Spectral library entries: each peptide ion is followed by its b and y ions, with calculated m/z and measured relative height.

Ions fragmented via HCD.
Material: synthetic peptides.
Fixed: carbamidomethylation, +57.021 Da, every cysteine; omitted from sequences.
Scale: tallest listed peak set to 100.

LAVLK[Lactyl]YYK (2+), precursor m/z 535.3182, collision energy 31
<pre>
• [147.113,21%] y1
• [185.128,100%] b2
• [284.197,25%] b3
• [310.176,21%] y2
• [393.723,1%] y5^2
• [397.281,1%] b4
• [443.258,6%] y6^2
• [462.265,1%] b7^2
• [473.239,40%] y3
• [478.776,1%] y7^2
• [597.397,2%] b5
• [673.356,57%] y4
• [760.460,1%] b6
• [786.440,69%] y5
• [885.508,79%] y6
• [923.524,1%] b7
• [956.545,47%] y7
</pre>

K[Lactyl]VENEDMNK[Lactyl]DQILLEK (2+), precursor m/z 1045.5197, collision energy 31
<pre>
• [147.113,35%] y1
• [276.155,48%] y2
• [300.192,100%] b2
• [389.239,88%] y3
• [429.234,61%] b3
• [502.324,96%] y4
• [543.277,15%] b4
• [615.408,22%] y5
• [616.777,2%] b9^2
• [672.320,38%] b5
• [674.290,6%] b10^2
• [709.863,1%] y11^2
• [738.320,2%] b11^2
• [743.466,22%] y6
• [787.347,23%] b6
• [794.862,6%] b12^2
• [858.493,45%] y7
• [895.927,7%] y14^2
• [918.387,5%] b7
• [1032.430,10%] b8
• [1058.609,25%] y8
• [1172.652,29%] y9
• [1232.546,9%] b9
• [1303.693,14%] y10
• [1347.573,5%] b10
• [1418.720,46%] y11
• [1475.632,6%] b11
• [1547.762,11%] y12
• [1588.716,5%] b12
• [1661.805,18%] y13
• [1701.800,1%] b13
• [1790.848,19%] y14
• [1889.916,2%] y15
• [1943.927,1%] b15
</pre>

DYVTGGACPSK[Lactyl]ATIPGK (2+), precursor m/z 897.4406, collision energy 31
<pre>
• [147.113,15%] y1
• [204.134,13%] y2
• [279.098,33%] b2
• [301.187,100%] y3
• [378.166,6%] b3
• [414.271,5%] y4
• [479.214,8%] b4
• [515.319,1%] y5
• [586.356,7%] y6
• [593.257,2%] b6
• [604.766,2%] b11^2
• [629.827,1%] y12^2
• [786.472,1%] y7
• [795.877,2%] b15^2
• [970.557,16%] y9
• [1258.646,1%] y12
• [1315.667,3%] y13
</pre>

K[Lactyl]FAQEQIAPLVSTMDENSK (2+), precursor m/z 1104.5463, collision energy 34
<pre>
• [147.113,6%] y1
• [234.145,6%] y2
• [348.188,49%] y3
• [348.192,49%] b2
• [419.229,58%] b3
• [477.230,15%] y4
• [547.287,16%] b4
• [592.257,23%] y5
• [676.330,17%] b5
• [723.298,17%] y6
• [804.389,13%] b6
• [824.345,18%] y7
• [911.378,46%] y8
• [1010.446,18%] y9
• [1123.530,5%] y10
• [1220.583,100%] y11
• [1291.620,58%] y12
• [1297.715,4%] b11
• [1404.704,18%] y13
• [1532.762,5%] y14
• [1616.835,7%] b14
</pre>